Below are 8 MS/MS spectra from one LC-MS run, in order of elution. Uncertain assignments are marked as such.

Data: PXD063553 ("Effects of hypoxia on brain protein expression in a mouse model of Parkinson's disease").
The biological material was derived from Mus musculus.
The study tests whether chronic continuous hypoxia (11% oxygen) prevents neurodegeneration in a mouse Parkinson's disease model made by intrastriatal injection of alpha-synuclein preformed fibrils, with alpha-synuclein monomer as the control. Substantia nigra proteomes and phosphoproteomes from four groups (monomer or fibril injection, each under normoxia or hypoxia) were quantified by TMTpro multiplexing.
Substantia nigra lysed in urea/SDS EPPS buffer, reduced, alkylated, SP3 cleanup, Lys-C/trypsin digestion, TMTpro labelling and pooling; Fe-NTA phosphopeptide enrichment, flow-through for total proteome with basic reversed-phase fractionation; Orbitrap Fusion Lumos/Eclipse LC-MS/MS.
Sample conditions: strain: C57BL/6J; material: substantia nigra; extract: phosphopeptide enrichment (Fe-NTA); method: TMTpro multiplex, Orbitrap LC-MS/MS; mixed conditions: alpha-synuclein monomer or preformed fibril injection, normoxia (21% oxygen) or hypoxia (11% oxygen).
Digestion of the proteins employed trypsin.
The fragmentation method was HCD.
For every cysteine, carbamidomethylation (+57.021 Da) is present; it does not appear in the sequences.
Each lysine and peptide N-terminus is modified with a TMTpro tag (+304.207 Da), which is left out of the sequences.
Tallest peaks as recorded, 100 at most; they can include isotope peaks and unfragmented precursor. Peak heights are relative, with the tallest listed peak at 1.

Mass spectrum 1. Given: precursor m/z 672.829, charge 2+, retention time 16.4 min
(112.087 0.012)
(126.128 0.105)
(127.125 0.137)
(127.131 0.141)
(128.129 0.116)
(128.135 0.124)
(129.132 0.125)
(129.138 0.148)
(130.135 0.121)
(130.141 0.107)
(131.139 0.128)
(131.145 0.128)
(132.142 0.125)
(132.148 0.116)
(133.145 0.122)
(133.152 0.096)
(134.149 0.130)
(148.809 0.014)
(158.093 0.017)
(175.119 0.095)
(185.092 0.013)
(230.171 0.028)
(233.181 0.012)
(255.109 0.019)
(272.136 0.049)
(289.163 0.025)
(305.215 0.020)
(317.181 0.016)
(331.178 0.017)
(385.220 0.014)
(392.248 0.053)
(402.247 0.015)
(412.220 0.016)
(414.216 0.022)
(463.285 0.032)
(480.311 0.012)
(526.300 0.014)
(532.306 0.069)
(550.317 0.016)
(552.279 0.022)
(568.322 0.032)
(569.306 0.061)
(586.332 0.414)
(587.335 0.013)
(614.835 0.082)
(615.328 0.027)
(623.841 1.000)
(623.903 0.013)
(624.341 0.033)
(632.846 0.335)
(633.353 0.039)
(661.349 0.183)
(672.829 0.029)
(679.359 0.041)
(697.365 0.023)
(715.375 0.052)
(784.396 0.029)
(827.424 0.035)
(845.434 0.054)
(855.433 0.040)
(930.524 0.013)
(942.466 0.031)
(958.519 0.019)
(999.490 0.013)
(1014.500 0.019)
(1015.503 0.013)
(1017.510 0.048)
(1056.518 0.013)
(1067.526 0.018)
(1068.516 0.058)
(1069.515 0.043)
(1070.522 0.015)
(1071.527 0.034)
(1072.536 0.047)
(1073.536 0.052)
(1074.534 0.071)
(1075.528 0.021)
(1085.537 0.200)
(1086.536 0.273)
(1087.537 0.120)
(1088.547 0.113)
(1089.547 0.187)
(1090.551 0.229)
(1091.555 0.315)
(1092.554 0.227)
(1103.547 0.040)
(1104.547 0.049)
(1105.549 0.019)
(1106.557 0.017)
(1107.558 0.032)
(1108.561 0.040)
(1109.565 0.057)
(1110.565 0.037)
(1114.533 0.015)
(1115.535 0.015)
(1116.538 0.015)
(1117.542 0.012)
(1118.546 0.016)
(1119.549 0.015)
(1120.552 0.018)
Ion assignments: immonium R-NH3 = 112.087, reporter ion = 126.128, reporter ion = 127.125, reporter ion = 127.131, reporter ion = 128.129, reporter ion = 128.135, reporter ion = 129.132, reporter ion = 129.138, reporter ion = 130.135, reporter ion = 130.141, reporter ion = 131.139, reporter ion = 131.145, reporter ion = 132.142, reporter ion = 132.148, reporter ion = 133.145, reporter ion = 133.152, reporter ion = 134.149, y1-NH3 = 158.093, y1 = 175.119, PS internal = 185.092, y2-NH3 = 272.136, y2 = 289.163, tag ion = 305.215, y3-NH3 = 385.220, b1 = 392.248, y3 = 402.247, PSLN internal = 412.220, b2 = 463.285, b3-H3PO4 = 532.306, y5-H2O = 568.322, y5-NH3 = 569.306, y5 = 586.332, y5 M+1 = 587.335, precursor-H3PO4^2+ = 623.841, precursor-H3PO4^2+ M+1 = 624.341, b4-H3PO4 = 661.349, precursor^2+ = 672.829, y6-H2O = 697.365, y6 = 715.375, y7-H3PO4 = 784.396, b6-H3PO4 = 845.434, y8-H3PO4 = 855.433, b7-H3PO4 = 958.519
Matches:
1) SAS(+79.97)EPSLNR (prob. 99%)
Observed mass: 1343.643 Da

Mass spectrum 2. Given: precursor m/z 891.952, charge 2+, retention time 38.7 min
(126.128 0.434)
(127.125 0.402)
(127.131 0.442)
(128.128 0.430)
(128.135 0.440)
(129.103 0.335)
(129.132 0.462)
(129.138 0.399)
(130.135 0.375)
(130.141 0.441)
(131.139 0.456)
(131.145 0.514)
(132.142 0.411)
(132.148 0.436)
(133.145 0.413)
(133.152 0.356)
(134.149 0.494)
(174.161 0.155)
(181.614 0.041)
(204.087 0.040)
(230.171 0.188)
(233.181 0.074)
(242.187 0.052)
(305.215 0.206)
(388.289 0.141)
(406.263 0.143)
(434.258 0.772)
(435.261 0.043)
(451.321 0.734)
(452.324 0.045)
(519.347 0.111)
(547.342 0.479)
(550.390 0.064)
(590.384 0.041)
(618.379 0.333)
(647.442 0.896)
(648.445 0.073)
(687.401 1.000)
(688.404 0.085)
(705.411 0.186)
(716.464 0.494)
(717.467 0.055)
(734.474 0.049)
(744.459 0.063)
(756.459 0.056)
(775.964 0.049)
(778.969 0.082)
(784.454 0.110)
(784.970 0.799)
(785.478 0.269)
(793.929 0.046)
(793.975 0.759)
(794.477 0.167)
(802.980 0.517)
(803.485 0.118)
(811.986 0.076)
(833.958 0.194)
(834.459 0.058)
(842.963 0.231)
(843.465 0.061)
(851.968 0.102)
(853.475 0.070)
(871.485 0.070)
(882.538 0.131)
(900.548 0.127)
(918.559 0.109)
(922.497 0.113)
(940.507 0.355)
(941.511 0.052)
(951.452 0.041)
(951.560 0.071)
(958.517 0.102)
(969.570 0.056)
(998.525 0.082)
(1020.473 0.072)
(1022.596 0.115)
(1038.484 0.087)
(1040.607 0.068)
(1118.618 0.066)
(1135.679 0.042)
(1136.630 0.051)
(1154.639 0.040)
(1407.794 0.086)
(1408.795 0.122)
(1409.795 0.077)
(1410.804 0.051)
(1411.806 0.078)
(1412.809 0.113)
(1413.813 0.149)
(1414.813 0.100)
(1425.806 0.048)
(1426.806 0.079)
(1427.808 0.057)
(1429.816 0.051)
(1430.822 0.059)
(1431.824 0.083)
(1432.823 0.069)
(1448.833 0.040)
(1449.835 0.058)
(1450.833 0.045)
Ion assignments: reporter ion = 126.128, reporter ion = 127.125, reporter ion = 127.131, reporter ion = 128.128, reporter ion = 128.135, reporter ion = 129.132, reporter ion = 129.138, reporter ion = 130.135, reporter ion = 130.141, reporter ion = 131.139, reporter ion = 131.145, reporter ion = 132.142, reporter ion = 132.148, reporter ion = 133.145, reporter ion = 133.152, reporter ion = 134.149, tag ion = 305.215, a1 = 406.263, b1 = 434.258, b1 M+1 = 435.261, y1 = 451.321, y1 M+1 = 452.324, a2 = 519.347, b2 = 547.342, y2 = 550.390, a3 = 590.384, b3 = 618.379, y3 = 647.442, y3 M+1 = 648.445, b4-H3PO4 = 687.401, b4-H3PO4 M+1 = 688.404, y4-H3PO4 = 716.464, y4-H3PO4 M+1 = 717.467, b5-H3PO4 = 784.454, precursor-H3PO4^2+ = 842.963, precursor-H3PO4^2+ M+1 = 843.465, b6-H3PO4 = 871.485, y6-H3PO4 = 900.548, b6-H2O = 951.452, y6 = 998.525, b7-H3PO4 = 1038.484
Matches:
1) EIAS(+79.97)PSS(+79.97)PVK (prob. 85%)
2) EIAS(+79.97)PS(+79.97)SPVK (prob. 10%)
Positional isomers that this scan does not fully resolve.
Observed mass: 1781.889 Da

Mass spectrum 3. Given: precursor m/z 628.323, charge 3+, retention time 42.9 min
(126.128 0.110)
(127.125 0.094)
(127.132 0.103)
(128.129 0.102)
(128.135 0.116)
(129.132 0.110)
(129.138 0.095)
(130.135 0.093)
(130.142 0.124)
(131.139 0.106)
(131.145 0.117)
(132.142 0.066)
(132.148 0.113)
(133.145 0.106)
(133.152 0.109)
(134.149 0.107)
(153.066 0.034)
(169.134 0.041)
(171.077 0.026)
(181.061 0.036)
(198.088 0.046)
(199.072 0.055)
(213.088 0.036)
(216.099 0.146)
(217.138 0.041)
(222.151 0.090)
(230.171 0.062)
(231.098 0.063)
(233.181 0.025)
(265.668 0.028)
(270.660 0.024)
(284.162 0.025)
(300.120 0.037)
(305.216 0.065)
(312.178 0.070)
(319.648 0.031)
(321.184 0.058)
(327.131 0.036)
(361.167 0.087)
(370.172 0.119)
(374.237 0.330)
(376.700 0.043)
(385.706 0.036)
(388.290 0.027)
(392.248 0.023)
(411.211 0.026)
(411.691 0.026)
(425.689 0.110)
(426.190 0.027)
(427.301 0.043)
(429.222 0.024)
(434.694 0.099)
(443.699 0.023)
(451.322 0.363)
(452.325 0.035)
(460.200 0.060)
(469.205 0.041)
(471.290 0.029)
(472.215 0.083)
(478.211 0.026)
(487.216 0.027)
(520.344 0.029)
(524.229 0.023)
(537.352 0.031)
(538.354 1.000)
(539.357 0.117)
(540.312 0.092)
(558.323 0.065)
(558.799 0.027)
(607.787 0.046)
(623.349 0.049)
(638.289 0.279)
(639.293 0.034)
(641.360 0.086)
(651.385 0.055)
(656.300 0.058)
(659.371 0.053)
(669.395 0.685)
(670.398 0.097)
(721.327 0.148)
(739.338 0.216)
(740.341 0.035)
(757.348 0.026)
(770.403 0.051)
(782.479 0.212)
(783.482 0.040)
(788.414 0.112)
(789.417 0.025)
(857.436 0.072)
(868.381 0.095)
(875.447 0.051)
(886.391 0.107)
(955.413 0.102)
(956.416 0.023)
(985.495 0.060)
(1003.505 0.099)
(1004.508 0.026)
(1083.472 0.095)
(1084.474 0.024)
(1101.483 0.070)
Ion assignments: reporter ion = 126.128, reporter ion = 127.125, reporter ion = 127.132, reporter ion = 128.129, reporter ion = 128.135, reporter ion = 129.132, reporter ion = 129.138, reporter ion = 130.135, reporter ion = 130.142, reporter ion = 131.139, reporter ion = 131.145, reporter ion = 132.142, reporter ion = 132.148, reporter ion = 133.145, reporter ion = 133.152, reporter ion = 134.149, SQ-H2O internal = 198.088, TE-H2O internal = 213.088, SQ internal = 216.099, TE internal = 231.098, tag ion = 305.216, y1 = 451.322, y1 M+1 = 452.325, b2-H3PO4 = 471.290, b1 = 472.215, y2-H2O = 520.344, y2 = 538.354, y2 M+1 = 539.357, b3-H3PO4 = 558.323, b3-H2O = 638.289, b3-H2O M+1 = 639.293, y3-H2O = 651.385, b3 = 656.300, b4-H3PO4 = 659.371, y3 = 669.395, y3 M+1 = 670.398, b4-H2O = 739.338, b4-H2O M+1 = 740.341, b4 = 757.348, y4 = 782.479, y4 M+1 = 783.482, b5-H3PO4 = 788.414, b5-H3PO4 M+1 = 789.417, b5-H2O = 868.381, b6-H3PO4 = 875.447, b5 = 886.391, b6-H2O = 955.413, b6-H2O M+1 = 956.416, b7-H3PO4 = 1003.505, b7-H3PO4 M+1 = 1004.508, b7-H2O = 1083.472, b7-H2O M+1 = 1084.474, b7 = 1101.483
Matches:
1) S(+79.97)PSTESQLMSK (prob. 99%)
Observed mass: 1881.947 Da

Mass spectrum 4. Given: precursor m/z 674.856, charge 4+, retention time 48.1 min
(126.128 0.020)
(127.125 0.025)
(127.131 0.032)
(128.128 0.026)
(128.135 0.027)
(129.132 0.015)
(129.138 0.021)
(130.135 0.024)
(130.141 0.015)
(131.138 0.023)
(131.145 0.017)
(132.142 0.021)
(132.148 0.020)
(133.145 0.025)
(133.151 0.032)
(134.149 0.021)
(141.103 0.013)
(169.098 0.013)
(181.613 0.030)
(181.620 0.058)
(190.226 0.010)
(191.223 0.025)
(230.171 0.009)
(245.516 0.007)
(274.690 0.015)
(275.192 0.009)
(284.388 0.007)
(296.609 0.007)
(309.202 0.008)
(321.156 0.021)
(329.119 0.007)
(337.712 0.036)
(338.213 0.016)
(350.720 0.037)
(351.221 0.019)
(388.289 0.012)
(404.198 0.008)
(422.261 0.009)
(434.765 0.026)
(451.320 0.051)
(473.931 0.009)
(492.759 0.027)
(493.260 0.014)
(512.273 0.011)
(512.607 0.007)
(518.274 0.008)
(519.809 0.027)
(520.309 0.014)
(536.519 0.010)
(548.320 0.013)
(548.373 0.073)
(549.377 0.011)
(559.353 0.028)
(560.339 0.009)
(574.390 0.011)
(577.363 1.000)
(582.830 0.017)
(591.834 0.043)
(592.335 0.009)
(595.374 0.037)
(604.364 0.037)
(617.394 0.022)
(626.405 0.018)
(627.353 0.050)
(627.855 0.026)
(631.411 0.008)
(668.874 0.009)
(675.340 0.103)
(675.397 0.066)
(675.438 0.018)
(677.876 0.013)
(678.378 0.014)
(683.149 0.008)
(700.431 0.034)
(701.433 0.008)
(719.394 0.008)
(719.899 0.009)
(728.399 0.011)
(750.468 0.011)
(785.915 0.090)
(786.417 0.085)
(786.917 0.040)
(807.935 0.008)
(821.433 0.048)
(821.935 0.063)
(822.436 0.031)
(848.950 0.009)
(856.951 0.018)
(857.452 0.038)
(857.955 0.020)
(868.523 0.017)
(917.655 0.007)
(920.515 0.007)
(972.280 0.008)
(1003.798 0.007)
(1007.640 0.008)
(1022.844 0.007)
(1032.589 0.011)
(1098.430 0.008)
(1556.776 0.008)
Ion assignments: reporter ion = 126.128, reporter ion = 127.125, reporter ion = 127.131, reporter ion = 128.128, reporter ion = 128.135, reporter ion = 129.132, reporter ion = 129.138, reporter ion = 130.135, reporter ion = 130.141, reporter ion = 131.138, reporter ion = 131.145, reporter ion = 132.142, reporter ion = 132.148, reporter ion = 133.145, reporter ion = 133.151, reporter ion = 134.149, y2^2+ = 274.690, y2^2+ M+1 = 275.192, y3-H3PO4^2+ = 309.202, y1 = 451.320, y6^2+ = 492.759, y6^2+ M+1 = 493.260, b4^2+ = 519.809, b4^2+ M+1 = 520.309, b5^2+ = 548.320, y2 = 548.373, y2 M+1 = 549.377, b6-H2O^2+ = 582.830, b6^2+ = 591.834, b6^2+ M+1 = 592.335, y3-H3PO4 = 617.394, b7^2+ = 627.353, b7^2+ M+1 = 627.855, b8-H2O^2+ = 668.874, b8^2+ = 677.876, b8^2+ M+1 = 678.378, b9-H2O^2+ = 719.394, b9-H2O^2+ M+1 = 719.899, b9^2+ = 728.399, b10^2+ = 785.915, b10^2+ M+1 = 786.417, b10^2+ M+2 = 786.917, b11^2+ = 821.433, b11^2+ M+1 = 821.935, b11^2+ M+2 = 822.436, b12^2+ = 856.951
Matches:
1) KEGDGSATTDAAPATS(+79.97)PK (prob. 95%)
Observed mass: 2695.395 Da

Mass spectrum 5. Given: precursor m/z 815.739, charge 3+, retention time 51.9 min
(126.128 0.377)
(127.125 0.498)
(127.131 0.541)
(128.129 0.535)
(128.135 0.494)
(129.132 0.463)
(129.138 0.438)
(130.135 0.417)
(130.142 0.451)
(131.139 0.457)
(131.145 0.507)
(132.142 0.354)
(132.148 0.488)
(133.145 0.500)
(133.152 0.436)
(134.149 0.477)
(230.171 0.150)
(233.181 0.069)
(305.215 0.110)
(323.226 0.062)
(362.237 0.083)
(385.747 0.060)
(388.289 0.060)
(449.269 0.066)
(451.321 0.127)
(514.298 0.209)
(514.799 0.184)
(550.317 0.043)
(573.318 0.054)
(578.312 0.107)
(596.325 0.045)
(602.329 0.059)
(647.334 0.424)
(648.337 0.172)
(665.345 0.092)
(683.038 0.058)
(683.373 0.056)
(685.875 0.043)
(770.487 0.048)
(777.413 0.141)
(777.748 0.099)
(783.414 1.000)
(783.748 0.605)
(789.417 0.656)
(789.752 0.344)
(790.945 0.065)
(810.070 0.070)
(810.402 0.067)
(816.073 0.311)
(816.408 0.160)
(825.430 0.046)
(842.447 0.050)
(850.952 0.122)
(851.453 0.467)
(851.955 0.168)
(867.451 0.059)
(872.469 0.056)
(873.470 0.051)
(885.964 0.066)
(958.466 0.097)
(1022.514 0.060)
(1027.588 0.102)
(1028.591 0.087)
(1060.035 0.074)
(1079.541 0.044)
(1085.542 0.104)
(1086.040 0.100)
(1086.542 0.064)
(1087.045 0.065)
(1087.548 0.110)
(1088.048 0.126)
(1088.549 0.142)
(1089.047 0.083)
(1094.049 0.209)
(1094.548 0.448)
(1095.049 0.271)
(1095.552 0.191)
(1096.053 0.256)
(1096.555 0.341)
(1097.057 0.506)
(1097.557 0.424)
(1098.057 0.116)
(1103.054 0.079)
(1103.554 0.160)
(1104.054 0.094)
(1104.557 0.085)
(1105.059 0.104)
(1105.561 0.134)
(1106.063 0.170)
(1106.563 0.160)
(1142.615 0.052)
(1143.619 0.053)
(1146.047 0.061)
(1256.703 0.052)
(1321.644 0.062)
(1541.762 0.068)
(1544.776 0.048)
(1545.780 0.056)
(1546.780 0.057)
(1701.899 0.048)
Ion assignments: reporter ion = 126.128, reporter ion = 127.125, reporter ion = 127.131, reporter ion = 128.129, reporter ion = 128.135, reporter ion = 129.132, reporter ion = 129.138, reporter ion = 130.135, reporter ion = 130.142, reporter ion = 131.139, reporter ion = 131.145, reporter ion = 132.142, reporter ion = 132.148, reporter ion = 133.145, reporter ion = 133.152, reporter ion = 134.149, tag ion = 305.215, b1 = 362.237, y3^2+ = 385.747, b2 = 449.269, y1 = 451.321, y5^2+ = 514.298, y5^2+ M+1 = 514.799, a3 = 550.317, b3 = 578.312, b4-H3PO4 = 647.334, b4-H3PO4 M+1 = 648.337, y3 = 770.487, precursor-NH3^3+ = 810.070, precursor-NH3^3+ M+1 = 810.402, y11-NH3^2+ = 842.447, y11^2+ = 850.952, y5 = 1027.588, y5 M+1 = 1028.591, y6 = 1142.615, y6 M+1 = 1143.619
Matches:
1) GSES(+79.97)PNSFLDQEYRK (prob. 98%)
Observed mass: 2444.195 Da

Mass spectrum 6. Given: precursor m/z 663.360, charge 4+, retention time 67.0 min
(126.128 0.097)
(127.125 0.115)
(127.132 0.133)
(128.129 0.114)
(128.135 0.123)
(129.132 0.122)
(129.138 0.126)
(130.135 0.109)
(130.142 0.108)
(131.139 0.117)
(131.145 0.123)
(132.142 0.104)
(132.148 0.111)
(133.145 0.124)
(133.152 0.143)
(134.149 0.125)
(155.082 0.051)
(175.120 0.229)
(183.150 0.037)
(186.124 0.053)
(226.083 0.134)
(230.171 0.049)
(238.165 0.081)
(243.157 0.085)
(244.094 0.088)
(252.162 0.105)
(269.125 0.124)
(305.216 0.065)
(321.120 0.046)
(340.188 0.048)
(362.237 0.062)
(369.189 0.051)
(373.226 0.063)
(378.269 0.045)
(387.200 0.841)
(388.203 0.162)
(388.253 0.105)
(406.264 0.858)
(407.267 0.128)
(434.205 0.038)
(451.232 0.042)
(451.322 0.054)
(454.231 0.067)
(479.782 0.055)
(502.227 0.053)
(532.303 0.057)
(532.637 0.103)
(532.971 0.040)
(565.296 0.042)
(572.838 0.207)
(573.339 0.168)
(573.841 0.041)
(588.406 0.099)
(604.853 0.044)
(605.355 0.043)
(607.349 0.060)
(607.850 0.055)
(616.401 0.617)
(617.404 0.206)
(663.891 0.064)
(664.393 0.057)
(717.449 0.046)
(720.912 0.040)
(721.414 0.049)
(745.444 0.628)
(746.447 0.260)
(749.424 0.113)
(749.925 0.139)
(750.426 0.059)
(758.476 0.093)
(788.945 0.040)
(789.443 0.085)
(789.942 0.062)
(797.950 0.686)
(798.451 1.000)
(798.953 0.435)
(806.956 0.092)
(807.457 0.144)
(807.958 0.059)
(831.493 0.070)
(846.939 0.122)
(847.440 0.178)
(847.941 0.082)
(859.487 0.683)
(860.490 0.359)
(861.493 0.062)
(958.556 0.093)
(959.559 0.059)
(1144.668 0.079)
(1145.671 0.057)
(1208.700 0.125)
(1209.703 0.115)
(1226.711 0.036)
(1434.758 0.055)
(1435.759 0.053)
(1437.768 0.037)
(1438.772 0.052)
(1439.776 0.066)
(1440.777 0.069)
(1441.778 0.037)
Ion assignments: reporter ion = 126.128, reporter ion = 127.125, reporter ion = 127.132, reporter ion = 128.129, reporter ion = 128.135, reporter ion = 129.132, reporter ion = 129.138, reporter ion = 130.135, reporter ion = 130.142, reporter ion = 131.139, reporter ion = 131.145, reporter ion = 132.142, reporter ion = 132.148, reporter ion = 133.145, reporter ion = 133.152, reporter ion = 134.149, PG internal = 155.082, y1 = 175.120, EN-H2O internal = 226.083, EN internal = 244.094, PGN internal = 269.125, tag ion = 305.216, PLE internal = 340.188, y3-H2O = 369.189, a1 = 378.269, y3 = 387.200, y3 M+1 = 388.203, b1 = 406.264, b1 M+1 = 407.267, PLEN internal = 454.231, y4 = 502.227, y7^2+ = 572.838, y7^2+ M+1 = 573.339, y7^2+ M+2 = 573.841, a3 = 588.406, y8-H3PO4^2+ = 607.349, y8-H3PO4^2+ M+1 = 607.850, b3 = 616.401, b3 M+1 = 617.404, a4 = 717.449, y10-H3PO4^2+ = 720.912, y10-H3PO4^2+ M+1 = 721.414, b4 = 745.444, b4 M+1 = 746.447, y11-H3PO4^2+ = 749.424, y11-H3PO4^2+ M+1 = 749.925, y11-H3PO4^2+ M+2 = 750.426, PIKD internal = 758.476, y12-H3PO4^2+ = 797.950, y12-H3PO4^2+ M+1 = 798.451, y12-H3PO4^2+ M+2 = 798.953, a5 = 831.493, y12^2+ = 846.939, y12^2+ M+1 = 847.440, y12^2+ M+2 = 847.941, b5 = 859.487, b5 M+1 = 860.490, b5 M+2 = 861.493, b6 = 958.556, b6 M+1 = 959.559, y7 = 1144.668, y7 M+1 = 1145.671
Matches:
1) TPLENVPGNLS(+79.97)PIKDPDR (prob. 99%)
Observed mass: 2649.411 Da

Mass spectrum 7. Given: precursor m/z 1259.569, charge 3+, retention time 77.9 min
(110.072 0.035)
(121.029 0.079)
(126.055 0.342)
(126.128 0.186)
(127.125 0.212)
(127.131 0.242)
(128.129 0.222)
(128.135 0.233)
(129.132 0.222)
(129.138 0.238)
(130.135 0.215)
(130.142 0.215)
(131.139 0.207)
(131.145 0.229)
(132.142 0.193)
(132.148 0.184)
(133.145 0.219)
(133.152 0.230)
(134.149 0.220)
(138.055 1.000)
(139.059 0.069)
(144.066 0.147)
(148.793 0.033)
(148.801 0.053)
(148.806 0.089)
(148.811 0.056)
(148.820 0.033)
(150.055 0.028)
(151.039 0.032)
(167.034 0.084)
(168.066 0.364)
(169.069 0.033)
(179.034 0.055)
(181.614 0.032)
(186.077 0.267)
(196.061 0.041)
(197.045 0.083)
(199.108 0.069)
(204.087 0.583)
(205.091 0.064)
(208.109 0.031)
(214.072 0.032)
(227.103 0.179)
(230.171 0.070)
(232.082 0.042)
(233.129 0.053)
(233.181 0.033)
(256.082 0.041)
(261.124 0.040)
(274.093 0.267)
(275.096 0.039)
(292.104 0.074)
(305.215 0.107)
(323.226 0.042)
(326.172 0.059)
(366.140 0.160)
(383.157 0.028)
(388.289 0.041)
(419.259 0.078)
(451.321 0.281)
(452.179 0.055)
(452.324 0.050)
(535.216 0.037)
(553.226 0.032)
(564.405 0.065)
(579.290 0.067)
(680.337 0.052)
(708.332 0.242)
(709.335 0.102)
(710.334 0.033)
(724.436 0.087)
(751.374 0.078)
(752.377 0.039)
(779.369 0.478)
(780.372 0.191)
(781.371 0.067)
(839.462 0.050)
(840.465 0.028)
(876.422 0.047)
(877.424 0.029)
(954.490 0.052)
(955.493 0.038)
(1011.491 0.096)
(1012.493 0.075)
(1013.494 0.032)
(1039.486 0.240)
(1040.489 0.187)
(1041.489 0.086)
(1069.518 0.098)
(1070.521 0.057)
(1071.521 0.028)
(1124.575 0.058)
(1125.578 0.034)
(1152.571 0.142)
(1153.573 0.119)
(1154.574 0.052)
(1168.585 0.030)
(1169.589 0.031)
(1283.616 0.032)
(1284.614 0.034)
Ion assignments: reporter ion = 126.128, reporter ion = 127.125, reporter ion = 127.131, reporter ion = 128.129, reporter ion = 128.135, reporter ion = 129.132, reporter ion = 129.138, reporter ion = 130.135, reporter ion = 130.142, reporter ion = 131.139, reporter ion = 131.145, reporter ion = 132.142, reporter ion = 132.148, reporter ion = 133.145, reporter ion = 133.152, reporter ion = 134.149, tag ion = 305.215, PEV internal = 326.172, b1 = 419.259, y1 = 451.321, y1 M+1 = 452.324, y2 = 564.405, b2 = 579.290, a3 = 680.337, b3 = 708.332, b3 M+1 = 709.335, b3 M+2 = 710.334, y3 = 724.436, a4 = 751.374, a4 M+1 = 752.377, b4 = 779.369, b4 M+1 = 780.372, b4 M+2 = 781.371, y4 = 839.462, y4 M+1 = 840.465, b5 = 876.422, b5 M+1 = 877.424, y5 = 954.490, y5 M+1 = 955.493, a6 = 1011.491, a6 M+1 = 1012.493, a6 M+2 = 1013.494, b6 = 1039.486, b6 M+1 = 1040.489, b6 M+2 = 1041.489, y6 = 1069.518, y6 M+1 = 1070.521, y6 M+2 = 1071.521, a7 = 1124.575, a7 M+1 = 1125.578, b7 = 1152.571, b7 M+1 = 1153.573, b7 M+2 = 1154.574, y7 = 1168.585, y7 M+1 = 1169.589, y8 = 1283.616, y8 M+1 = 1284.614
Matches:
1) NCEAPYIPEVSS(+79.97)PTDTSNFDVDDDCLK (prob. 55%)
2) NCEAPYIPEVS(+79.97)SPTDTSNFDVDDDCLK (prob. 15%)
3) NCEAPYIPEVSSPTDTS(+79.97)NFDVDDDCLK (prob. 15%)
4) NCEAPYIPEVSSPTDT(+79.97)SNFDVDDDCLK (prob. 5%)
Positional isomers that this scan does not fully resolve.
Observed mass: 3775.685 Da

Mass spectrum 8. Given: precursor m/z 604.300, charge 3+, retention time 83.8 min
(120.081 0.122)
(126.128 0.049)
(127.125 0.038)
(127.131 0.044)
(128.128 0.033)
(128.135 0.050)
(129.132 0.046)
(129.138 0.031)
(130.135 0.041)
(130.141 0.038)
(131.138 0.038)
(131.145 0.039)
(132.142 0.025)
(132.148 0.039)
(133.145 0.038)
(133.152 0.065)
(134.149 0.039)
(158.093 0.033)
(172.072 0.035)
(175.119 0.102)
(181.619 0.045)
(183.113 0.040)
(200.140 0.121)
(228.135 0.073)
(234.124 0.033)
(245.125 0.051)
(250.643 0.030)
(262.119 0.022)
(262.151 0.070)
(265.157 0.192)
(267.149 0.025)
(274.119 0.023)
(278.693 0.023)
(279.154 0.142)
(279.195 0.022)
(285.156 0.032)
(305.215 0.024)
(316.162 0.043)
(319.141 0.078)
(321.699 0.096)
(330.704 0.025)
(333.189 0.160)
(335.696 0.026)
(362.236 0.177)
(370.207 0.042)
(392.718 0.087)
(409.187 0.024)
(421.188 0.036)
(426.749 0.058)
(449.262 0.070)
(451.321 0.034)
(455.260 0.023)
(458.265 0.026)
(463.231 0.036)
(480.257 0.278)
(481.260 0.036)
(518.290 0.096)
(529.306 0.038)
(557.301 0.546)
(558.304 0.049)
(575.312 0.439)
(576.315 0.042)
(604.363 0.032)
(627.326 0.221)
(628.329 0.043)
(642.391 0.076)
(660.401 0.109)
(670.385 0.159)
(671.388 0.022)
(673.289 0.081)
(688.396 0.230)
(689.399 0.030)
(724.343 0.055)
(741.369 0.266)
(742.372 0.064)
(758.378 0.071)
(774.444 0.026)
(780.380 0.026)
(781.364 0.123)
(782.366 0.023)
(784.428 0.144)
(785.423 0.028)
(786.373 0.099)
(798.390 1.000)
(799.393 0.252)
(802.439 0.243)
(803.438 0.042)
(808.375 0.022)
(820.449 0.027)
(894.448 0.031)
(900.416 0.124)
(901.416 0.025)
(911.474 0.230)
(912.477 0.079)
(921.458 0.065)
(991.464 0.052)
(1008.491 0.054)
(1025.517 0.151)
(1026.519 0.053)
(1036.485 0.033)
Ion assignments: immonium F = 120.081, reporter ion = 126.128, reporter ion = 127.125, reporter ion = 127.131, reporter ion = 128.128, reporter ion = 128.135, reporter ion = 129.132, reporter ion = 129.138, reporter ion = 130.135, reporter ion = 130.141, reporter ion = 131.138, reporter ion = 131.145, reporter ion = 132.142, reporter ion = 132.148, reporter ion = 133.145, reporter ion = 133.152, reporter ion = 134.149, y1-NH3 = 158.093, GN internal = 172.072, y1 = 175.119, LN-CO internal = 200.140, LN internal = 228.135, NF-CO internal = 234.124, y2-NH3 = 245.125, NF internal = 262.119, y2 = 262.151, GLN internal = 285.156, tag ion = 305.215, y3-NH3 = 316.162, GNF internal = 319.141, y3 = 333.189, b1 = 362.236, NFF internal = 409.187, y4-NH3 = 463.231, y4 = 480.257, y4 M+1 = 481.260, b3-H3PO4 = 518.290, b4-H3PO4 = 575.312, b4-H3PO4 M+1 = 576.315, y5 = 627.326, y5 M+1 = 628.329, b4 = 673.289, b5-H3PO4 = 688.396, b5-H3PO4 M+1 = 689.399, y6-NH3 = 724.343, y6 = 741.369, y6 M+1 = 742.372, a5 = 758.378, y7-H2O = 780.380, y7-NH3 = 781.364, y7-NH3 M+1 = 782.366, b5 = 786.373, y7 = 798.390, y7 M+1 = 799.393, b6-H3PO4 = 802.439, b6-H3PO4 M+1 = 803.438, y8-NH3 = 894.448, b6 = 900.416, b6 M+1 = 901.416, y8 = 911.474, y8 M+1 = 912.477, y9-NH3 = 1008.491, y9 = 1025.517, y9 M+1 = 1026.519
Matches:
1) GSS(+79.97)GLNLGNFFASR (prob. 95%)
2) GS(+79.97)SGLNLGNFFASR (prob. 5%)
Positional isomers that this scan does not fully resolve.
Observed mass: 1809.878 Da